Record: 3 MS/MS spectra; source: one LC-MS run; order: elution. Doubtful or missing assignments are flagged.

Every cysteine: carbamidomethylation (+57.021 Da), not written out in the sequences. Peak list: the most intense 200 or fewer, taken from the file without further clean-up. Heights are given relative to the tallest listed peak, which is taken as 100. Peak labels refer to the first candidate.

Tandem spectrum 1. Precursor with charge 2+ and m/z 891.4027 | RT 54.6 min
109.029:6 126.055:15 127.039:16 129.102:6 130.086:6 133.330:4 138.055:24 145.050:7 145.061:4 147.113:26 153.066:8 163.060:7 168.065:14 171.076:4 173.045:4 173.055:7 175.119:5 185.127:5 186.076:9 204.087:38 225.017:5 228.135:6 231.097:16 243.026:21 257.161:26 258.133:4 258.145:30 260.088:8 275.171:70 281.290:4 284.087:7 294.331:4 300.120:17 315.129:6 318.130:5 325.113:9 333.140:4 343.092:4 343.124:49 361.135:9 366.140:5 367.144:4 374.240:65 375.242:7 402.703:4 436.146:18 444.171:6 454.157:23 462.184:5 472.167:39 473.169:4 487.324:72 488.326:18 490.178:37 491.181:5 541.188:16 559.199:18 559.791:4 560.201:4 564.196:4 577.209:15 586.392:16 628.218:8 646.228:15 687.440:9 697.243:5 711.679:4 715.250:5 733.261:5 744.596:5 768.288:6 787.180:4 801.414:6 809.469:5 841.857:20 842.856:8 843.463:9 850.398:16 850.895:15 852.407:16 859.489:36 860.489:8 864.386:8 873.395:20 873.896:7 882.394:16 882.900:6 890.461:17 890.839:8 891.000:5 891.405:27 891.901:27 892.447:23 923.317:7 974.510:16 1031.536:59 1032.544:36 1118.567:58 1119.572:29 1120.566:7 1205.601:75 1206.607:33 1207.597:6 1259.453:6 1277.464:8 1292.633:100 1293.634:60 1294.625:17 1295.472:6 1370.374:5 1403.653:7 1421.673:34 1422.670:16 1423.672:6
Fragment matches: 147.113 = y1, 275.171 = y2, 374.240 = y3, 487.324 = y4, 586.392 = y5, 687.440 = y6, 859.489 = y8, 974.510 = y9, 1031.536 = y10, 1118.567 = y11, 559.791 = y11^2, 1205.601 = y12, 1292.633 = y13, 1421.673 = y14, 173.055 = b2, 260.088 = b3, 361.135 = b4, 490.178 = b5, 577.209 = b6, 923.317 = b10, 129.102 = y1-H2O, 130.086 = y1-NH3, 257.161 = y2-H2O, 258.145 = y2-NH3, 1403.653 = y14-H2O, 343.124 = b4-H2O, 472.167 = b5-H2O, 559.199 = b6-H2O, 646.228 = b7-H2O, 733.261 = b8-H2O, 1277.464 = b14-H2O, 145.061 = a2, 333.140 = a4, 462.184 = a5, 882.394 = parent-H2O^2, 891.405 = parent^2, 228.135 = int VQ, 231.097 = int TE, 300.120 = int STE-H2O, 318.130 = int STE, 375.242 = y3 M+1, 473.169 = b5-H2O M+1, 488.326 = y4 M+1, 491.181 = b5 M+1, 560.201 = b6-H2O M+1, 860.489 = y8 M+1, 882.900 = parent-H2O^2 M+1, 891.901 = parent^2 M+1, 1032.544 = y10 M+1, 1119.572 = y11 M+1, 1120.566 = y11 M+2, 1206.607 = y12 M+1, 1293.634 = y13 M+1, 1422.670 = y14 M+1, 1423.672 = y14 M+2
Potential peptides:
* N[Deamidated]GSTESSSGDGDTVLVQK, probability 99%

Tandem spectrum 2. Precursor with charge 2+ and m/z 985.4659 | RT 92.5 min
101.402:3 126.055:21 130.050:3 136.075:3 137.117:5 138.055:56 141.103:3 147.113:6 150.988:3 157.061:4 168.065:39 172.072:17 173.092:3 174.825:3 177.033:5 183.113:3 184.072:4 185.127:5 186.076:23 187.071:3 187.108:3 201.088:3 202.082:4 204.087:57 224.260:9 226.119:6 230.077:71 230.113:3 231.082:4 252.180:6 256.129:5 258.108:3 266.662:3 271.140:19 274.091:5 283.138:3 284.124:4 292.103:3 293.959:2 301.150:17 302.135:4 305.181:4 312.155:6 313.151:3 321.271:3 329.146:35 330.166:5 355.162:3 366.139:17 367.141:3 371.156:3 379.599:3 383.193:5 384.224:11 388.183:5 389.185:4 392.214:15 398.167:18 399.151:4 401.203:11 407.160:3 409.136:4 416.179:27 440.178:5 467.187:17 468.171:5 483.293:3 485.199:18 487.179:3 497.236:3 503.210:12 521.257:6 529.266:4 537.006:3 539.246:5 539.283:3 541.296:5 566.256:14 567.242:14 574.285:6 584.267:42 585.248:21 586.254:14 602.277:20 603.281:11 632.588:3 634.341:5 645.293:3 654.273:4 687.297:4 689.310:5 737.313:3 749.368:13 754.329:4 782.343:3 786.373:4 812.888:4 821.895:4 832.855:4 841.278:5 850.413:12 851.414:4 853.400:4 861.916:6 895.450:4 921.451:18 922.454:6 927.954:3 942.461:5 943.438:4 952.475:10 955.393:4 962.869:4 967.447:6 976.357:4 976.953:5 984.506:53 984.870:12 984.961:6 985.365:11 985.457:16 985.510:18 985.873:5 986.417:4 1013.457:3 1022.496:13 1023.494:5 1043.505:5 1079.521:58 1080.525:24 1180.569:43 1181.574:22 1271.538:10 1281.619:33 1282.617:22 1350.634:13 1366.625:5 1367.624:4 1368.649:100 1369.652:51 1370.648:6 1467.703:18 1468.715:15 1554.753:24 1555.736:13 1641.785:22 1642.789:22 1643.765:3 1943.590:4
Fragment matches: 147.113 = y1, 305.181 = y3, 392.214 = y4, 521.257 = y5, 634.341 = y6, 749.368 = y7, 850.413 = y8, 921.451 = y9, 1022.496 = y10, 1079.521 = y11, 1180.569 = y12, 1281.619 = y13, 1368.649 = y14, 1554.753 = y16, 1641.785 = y17, 230.077 = b2, 329.146 = b3, 416.179 = b4, 503.210 = b5, 602.277 = b6, 689.310 = b7, 1350.634 = y14-H2O, 812.888 = y17-NH3^2, 861.916 = y18-H2O^2, 398.167 = b4-H2O, 399.151 = b4-NH3, 485.199 = b5-H2O, 584.267 = b6-H2O, 585.248 = b6-NH3, 202.082 = a2, 301.150 = a3, 388.183 = a4, 574.285 = a6, 976.953 = parent-NH3^2, 985.457 = parent^2, 173.092 = int TA, 187.108 = int VS, 230.113 = int GTA, 284.124 = int N[Deamidated]VS-H2O, 302.135 = int N[Deamidated]VS, 312.155 = int TDL-H2O, 330.166 = int TDL, 401.203 = int ATDL, 231.082 = b2 M+1, 586.254 = b6-NH3 M+1, 603.281 = b6 M+1, 851.414 = y8 M+1, 922.454 = y9 M+1, 1023.494 = y10 M+1, 1080.525 = y11 M+1, 1181.574 = y12 M+1, 1282.617 = y13 M+1, 1369.652 = y14 M+1, 1370.648 = y14 M+2, 1642.789 = y17 M+1
Potential peptides:
* NN[Deamidated]VSSVSTTGTATDLESSAK, probability 55%
* N[Deamidated]NVSSVSTTGTATDLESSAK, probability 45%
Too few site-determining ions to place the modification firmly.

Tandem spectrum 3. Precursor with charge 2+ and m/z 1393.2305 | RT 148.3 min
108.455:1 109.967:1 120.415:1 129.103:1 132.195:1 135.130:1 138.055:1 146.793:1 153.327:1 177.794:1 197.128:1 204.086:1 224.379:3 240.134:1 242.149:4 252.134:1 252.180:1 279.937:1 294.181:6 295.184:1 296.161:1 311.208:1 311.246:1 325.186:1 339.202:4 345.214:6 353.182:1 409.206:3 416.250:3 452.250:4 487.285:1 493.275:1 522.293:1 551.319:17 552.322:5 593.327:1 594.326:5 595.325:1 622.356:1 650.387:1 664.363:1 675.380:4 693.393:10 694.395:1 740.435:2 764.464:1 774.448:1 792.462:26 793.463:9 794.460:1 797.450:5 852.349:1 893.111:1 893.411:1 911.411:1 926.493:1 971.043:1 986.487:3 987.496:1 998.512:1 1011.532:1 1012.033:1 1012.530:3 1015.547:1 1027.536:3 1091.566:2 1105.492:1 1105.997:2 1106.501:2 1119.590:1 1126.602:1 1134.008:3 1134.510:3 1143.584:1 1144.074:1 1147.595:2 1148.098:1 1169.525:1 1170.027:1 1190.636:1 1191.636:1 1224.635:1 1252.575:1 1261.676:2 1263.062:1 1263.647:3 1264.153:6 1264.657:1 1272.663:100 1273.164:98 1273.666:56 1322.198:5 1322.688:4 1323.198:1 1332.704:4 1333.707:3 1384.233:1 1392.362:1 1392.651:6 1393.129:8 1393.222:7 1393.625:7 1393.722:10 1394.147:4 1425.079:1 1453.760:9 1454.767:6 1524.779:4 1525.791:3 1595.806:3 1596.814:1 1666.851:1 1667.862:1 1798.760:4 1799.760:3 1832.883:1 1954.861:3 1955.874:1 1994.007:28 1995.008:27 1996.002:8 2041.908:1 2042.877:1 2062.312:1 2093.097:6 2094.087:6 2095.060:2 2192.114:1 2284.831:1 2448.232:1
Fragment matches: 345.214 = y3, 416.250 = y4, 487.285 = y5, 740.435 = y8, 797.450 = y9, 926.493 = y10, 1027.536 = y11, 1126.602 = y12, 1453.760 = y15, 1524.779 = y16, 1595.806 = y17, 1666.851 = y18, 1994.007 = y21, 2093.097 = y22, 2192.114 = y23, 1272.663 = y27^2, 1322.198 = y28^2, 242.149 = b3, 339.202 = b4, 493.275 = b6, 594.326 = b7, 693.393 = b8, 792.462 = b9, 1119.590 = b12, 1190.636 = b13, 1261.676 = b14, 1332.704 = b15, 129.103 = y1-H2O, 1263.647 = y27-H2O^2, 1264.153 = y27-NH3^2, 675.380 = b8-H2O, 774.448 = b9-H2O, 311.208 = a4, 764.464 = a9, 1384.233 = parent-H2O^2, 197.128 = int VP, 240.134 = int AAP, 252.134 = int PPG, 294.181 = int VPP, 325.186 = int PGVA, 353.182 = int PPGT, 452.250 = int PPGTV, 551.319 = int PPGTVV, 295.184 = int VPP M+1, 552.322 = int PPGTVV M+1, 595.325 = b7 M+1, 694.395 = b8 M+1, 793.463 = b9 M+1, 794.460 = b9 M+2, 1191.636 = b13 M+1, 1264.657 = y27-NH3^2 M+1, 1273.164 = y27^2 M+1, 1273.666 = y27^2 M+2, 1333.707 = b15 M+1, 1454.767 = y15 M+1, 1525.791 = y16 M+1, 1596.814 = y17 M+1, 1667.862 = y18 M+1, 1995.008 = y21 M+1, 1996.002 = y21 M+2, 2094.087 = y22 M+1
Potential peptides:
* AAVPPGTVVPTEAAAPTEVTEGPGVAAPTK, probability 99%

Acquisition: Species: Homo sapiens. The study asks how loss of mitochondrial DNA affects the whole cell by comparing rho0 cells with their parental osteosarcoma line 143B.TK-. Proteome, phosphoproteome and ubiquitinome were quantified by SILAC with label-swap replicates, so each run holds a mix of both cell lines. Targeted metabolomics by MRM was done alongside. The digestion used trypsin. Fragmentation type: HCD.